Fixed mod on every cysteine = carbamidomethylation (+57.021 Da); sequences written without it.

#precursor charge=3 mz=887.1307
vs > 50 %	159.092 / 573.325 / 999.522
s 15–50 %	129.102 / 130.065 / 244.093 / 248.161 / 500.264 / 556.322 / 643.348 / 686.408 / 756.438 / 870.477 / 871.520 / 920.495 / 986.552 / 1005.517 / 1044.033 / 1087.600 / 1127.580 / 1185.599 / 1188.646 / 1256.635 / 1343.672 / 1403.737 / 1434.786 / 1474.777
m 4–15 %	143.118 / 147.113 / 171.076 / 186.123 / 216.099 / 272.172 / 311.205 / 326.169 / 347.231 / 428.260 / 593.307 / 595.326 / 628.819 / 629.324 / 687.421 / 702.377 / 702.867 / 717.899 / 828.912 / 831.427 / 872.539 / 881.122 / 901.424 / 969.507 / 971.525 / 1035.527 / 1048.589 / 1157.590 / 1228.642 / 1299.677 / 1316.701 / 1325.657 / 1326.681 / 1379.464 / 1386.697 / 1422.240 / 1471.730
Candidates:
  RSALQSINEWASQTTDGKLPEVTK 99%
Formula: C114H187N33O40
Error: +3.4 ppm
Cleavages seen: 18 of 23
Precursor neutral mass: 2658.370 Da
Residues the ladder does not order: R1-L4, G17-K18, P20-E21
Ions assigned: 147.113 = y1 | 248.161 = y2 | 347.231 = y3 | 573.325 = y5 | 686.408 = y6 | 871.520 = y8 | 986.552 = y9 | 1087.600 = y10 | 1188.646 = y11 | 1316.701 = y12 | 1403.737 = y13 | 702.377 = y13²⁺ | 1474.777 = y14 | 428.260 = b4 | 556.322 = b5 | 643.348 = b6 | 756.438 = b7 | 870.477 = b8 | 999.522 = b9 | 500.264 = b9²⁺ | 1185.599 = b10 | 593.307 = b10²⁺ | 1256.635 = b11 | 628.819 = b11²⁺ | 1343.672 = b12 | 1471.730 = b13 | 1044.033 = b19²⁺ | 129.102 = y1-H2O | 1299.677 = y12-NH3 | 1386.697 = y13-NH3 | 1325.657 = b12-H2O | 828.912 = b15-NH3²⁺ | 1035.527 = b19-NH3²⁺ | 971.525 = a9 | 1228.642 = a11 | 881.122 = p-H2O³⁺ | 186.123 = internal GK | 216.099 = internal QS | 244.093 = internal NE | 326.169 = internal PEV | 159.092 = imm. W | 629.324 = b11²⁺+i

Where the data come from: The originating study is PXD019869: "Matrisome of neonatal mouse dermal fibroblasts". Species of origin: Mus musculus. Recorded for this sample: material: extracellular matrix deposited by neonatal dermal fibroblasts; genotype: Spag17 heterozygous; extract: decellularized matrix, urea solubilized, deglycosylated, Lys-C/trypsin digest. The peptides result from digestion with trypsin. Measured on LTQ Orbitrap Velos.